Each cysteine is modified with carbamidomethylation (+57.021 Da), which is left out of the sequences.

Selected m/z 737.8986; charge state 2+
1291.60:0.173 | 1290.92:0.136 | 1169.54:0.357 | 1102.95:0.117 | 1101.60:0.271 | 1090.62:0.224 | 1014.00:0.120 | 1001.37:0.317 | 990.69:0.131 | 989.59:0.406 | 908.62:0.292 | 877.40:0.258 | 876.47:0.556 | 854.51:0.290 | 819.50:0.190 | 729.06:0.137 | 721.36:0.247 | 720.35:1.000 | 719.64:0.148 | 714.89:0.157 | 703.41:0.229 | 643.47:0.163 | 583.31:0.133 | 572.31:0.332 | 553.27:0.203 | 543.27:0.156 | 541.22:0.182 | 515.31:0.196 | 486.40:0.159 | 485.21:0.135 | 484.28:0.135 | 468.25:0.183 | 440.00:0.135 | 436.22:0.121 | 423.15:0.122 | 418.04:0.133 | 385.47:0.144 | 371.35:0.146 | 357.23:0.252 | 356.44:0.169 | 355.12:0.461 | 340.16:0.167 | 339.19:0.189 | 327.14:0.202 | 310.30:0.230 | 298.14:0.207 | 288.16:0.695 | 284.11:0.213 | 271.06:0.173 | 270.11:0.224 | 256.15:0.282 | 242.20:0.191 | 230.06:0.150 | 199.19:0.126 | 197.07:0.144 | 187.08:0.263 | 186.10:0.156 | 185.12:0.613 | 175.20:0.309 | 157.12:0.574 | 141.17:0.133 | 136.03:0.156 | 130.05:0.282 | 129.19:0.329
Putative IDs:
1) LAAETLGVPTSPYR (confidence 0.99)
Chemical formula: C66H107N17O21 | Precursor mass error: -0.1 ppm | Cleavages seen: 8 of 13 | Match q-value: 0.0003 | Protein's organism: Mycolicibacterium smegmatis
Identified fragments: 136.03 = imm(Y) | 157.12 = a2 | 175.20 = y1 | 185.12 = b2 | 256.15 = b3 | 357.23 = a4 | 468.25 = b5-H2O | 486.40 = b5 or y9-H2O^2 | 720.35 = y6 | 721.36 = y6 M+1 | 729.06 = prec-H2O^2 | 819.50 = y7 | 876.47 = y8 | 877.40 = y8 M+1 | 989.59 = y9 | 990.69 = y9 M+1 | 1090.62 = y10

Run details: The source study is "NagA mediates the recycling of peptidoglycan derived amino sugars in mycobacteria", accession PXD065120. The sample derives from Mycolicibacterium smegmatis. Recorded for this sample: material: whole cells; medium: Middlebrook 7H9; time: mid-exponential phase (OD600 0.8); genotype: nagA deletion mutant. Cleavage enzyme: trypsin. The instrument was Orbitrap Fusion. Fragments were measured at unit resolution, so match them within 0.5 m/z.